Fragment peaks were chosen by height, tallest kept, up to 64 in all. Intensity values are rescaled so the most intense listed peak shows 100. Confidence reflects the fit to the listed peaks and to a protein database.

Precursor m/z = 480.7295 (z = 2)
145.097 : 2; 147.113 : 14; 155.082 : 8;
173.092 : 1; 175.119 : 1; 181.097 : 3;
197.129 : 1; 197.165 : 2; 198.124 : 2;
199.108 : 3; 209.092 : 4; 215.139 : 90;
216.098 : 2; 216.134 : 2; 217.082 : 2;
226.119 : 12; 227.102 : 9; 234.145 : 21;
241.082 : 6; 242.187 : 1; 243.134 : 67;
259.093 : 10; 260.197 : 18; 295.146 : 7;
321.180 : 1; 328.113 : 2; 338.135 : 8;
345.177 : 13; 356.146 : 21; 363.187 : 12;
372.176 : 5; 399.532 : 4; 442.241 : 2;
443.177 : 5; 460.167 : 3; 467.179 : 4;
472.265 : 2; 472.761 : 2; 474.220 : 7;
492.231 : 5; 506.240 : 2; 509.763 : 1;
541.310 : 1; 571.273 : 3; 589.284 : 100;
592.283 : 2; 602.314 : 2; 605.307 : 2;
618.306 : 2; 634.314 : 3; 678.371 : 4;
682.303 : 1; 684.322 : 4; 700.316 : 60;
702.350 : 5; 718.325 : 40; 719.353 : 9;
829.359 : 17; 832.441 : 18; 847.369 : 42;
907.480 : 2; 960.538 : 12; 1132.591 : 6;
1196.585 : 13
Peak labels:
147.11 y1 +K
234.15 y2 +S
363.19 y3 +E
492.23 y4 +E
589.28 y5 +P
295.15 y5²⁺
718.33 y6 +E
847.37 y7 +E
243.13 b2 +LE
372.18 b3 +E
216.13 y2-H2O
345.18 y3-H2O
474.22 y4-H2O
571.27 y5-H2O
700.32 y6-H2O
829.36 y7-H2O
215.14 a2
199.11 internal EP-CO
209.09 internal EP-H2O
217.08 internal ES
227.10 internal EP
241.08 internal EE-H2O
259.09 internal EE
338.14 internal EEP-H2O
356.15 internal EEP
443.18 internal PEES
Candidates:
- LEEPEESK 99%
Mods: none; Chemical formula: C40H65N9O18; Calculated mass: 959.4448 Da; Error: -0.3 ppm; Bond coverage: 7 of 7; Measured neutral mass: 959.444 Da; Residues whose order the peaks leave open: none

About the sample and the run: Sample from Mus musculus. Conditions of this sample: material: RNA pull-down eluate from differentiated neuronal cell lysate; extract: desthiobiotinylated RNA affinity purification. For digestion, trypsin was used. MS/MS acquired on Q Exactive HF. Charge deconvolution was applied to those fragments whose charge was readable.